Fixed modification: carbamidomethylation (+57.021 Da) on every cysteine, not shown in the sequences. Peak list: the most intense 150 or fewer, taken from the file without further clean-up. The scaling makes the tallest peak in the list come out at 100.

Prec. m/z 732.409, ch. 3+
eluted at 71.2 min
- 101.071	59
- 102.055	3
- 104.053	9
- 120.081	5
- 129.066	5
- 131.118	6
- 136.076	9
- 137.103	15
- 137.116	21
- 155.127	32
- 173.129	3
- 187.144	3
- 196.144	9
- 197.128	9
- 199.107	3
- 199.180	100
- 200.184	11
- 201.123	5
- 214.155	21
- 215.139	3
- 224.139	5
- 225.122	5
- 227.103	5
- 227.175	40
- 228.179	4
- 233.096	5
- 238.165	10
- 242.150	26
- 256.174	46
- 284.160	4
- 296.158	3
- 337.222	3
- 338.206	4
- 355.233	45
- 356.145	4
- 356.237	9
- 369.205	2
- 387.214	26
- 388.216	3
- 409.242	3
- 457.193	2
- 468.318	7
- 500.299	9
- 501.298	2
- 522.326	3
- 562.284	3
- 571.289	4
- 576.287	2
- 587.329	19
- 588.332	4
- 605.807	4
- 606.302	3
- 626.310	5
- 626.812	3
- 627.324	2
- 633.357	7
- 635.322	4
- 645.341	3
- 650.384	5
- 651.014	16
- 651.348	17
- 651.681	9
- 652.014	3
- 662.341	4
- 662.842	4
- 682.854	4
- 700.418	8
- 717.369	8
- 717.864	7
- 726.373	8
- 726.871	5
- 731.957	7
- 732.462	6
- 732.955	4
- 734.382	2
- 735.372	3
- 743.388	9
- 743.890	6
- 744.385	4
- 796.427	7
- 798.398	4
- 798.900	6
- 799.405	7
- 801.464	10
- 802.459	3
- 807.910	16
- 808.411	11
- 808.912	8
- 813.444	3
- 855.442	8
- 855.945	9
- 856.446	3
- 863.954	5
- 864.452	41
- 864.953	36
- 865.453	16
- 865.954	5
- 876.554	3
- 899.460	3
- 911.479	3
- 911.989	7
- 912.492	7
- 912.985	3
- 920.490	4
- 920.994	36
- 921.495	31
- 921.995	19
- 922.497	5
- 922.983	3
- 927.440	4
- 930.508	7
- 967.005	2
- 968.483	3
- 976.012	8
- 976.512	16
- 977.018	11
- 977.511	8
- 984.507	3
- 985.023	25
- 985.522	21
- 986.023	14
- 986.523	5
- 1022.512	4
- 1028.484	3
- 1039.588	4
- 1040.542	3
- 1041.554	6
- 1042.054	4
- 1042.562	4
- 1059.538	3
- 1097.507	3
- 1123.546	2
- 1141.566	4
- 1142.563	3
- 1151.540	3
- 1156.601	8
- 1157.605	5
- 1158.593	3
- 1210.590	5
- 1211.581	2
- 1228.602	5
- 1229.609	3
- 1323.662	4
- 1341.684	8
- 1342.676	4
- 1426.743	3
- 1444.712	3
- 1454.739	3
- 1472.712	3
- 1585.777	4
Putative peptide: LLQIIER[Label:13C(6)15N(4)]YPEETLSLMTK[Label:13C(6)15N(2)]
Probability: 0.99
Lower-ranked matches: n/a
Theoretical neutral mass: 2194.2038 Da; Explained intensity: 75%; Bonds covered: 16 of 17
Ion assignments:
y1	155.127
y2	256.174
y3	387.214
y4	500.299
y5	587.329
y6	700.418
y7	801.464
y8	930.508
y9	1059.538
y10	1156.601
y12^2	743.388
y13^2	807.910
y14^2	864.452
y15^2	920.994
y16^2	985.023
b2	227.175
b3	355.233
b4	468.318
b7	876.554
b10^2	633.357
y1-H2O	137.116
y2-H2O	238.165
y3-H2O	369.205
y12-H2O^2	734.382
y13-H2O^2	798.900
y14-H2O^2	855.442
y14-NH3^2	855.945
y15-H2O^2	911.989
y16-H2O^2	976.012
y16-NH3^2	976.512
b3-H2O	337.222
b3-NH3	338.206
b13-NH3^2	796.427
a2	199.180
internal LS-CO	173.129
internal TL-CO	187.144
internal TL-H2O	197.128
internal PE-CO	199.107
internal LS	201.123
internal LQ-CO	214.155
internal TL	215.139
internal PE	227.103
internal MT	233.096
internal LQ	242.150
internal ER[Label:13C(6)15N(4)]	296.158
internal PEE	356.145
internal IER[Label:13C(6)15N(4)]	409.242
internal PEET	457.193
internal IIER[Label:13C(6)15N(4)]	522.326
imm(Q)	101.071
imm(E)	102.055
imm(M)	104.053
imm(Y)	136.076
a2 13C	200.184
b2 13C	228.179
b3 13C	356.237
y3 13C	388.216
y4 13C	501.298
y5 13C	588.332
y12^2 13C	743.890
y13-H2O^2 13C	799.405
y13^2 13C	808.411
y13^2 13C2	808.912
y14-NH3^2 13C	856.446
y14^2 13C	864.953
y14^2 13C2	865.453
y14^2 13C3	865.954
y15-H2O^2 13C	912.492
y15^2 13C	921.495
y15^2 13C2	921.995
y15^2 13C3	922.497
y16-NH3^2 13C	977.018
y16-NH3^2 13C2	977.511
y16^2 13C	985.522
y16^2 13C2	986.023
y16^2 13C3	986.523
y10 13C	1157.605

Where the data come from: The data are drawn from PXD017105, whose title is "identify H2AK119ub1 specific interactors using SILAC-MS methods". The sample is from Homo sapiens. Conditions of this sample: strain: HEK293T; material: nuclear extract pull-down; extract: mononucleosome pull-down, in-gel digest; bait: H2AK119ub1 mononucleosome and unmodified H2A mononucleosome mixed. Protein cleavage by trypsin. Instrument and fragmentation method: Q Exactive, HCD.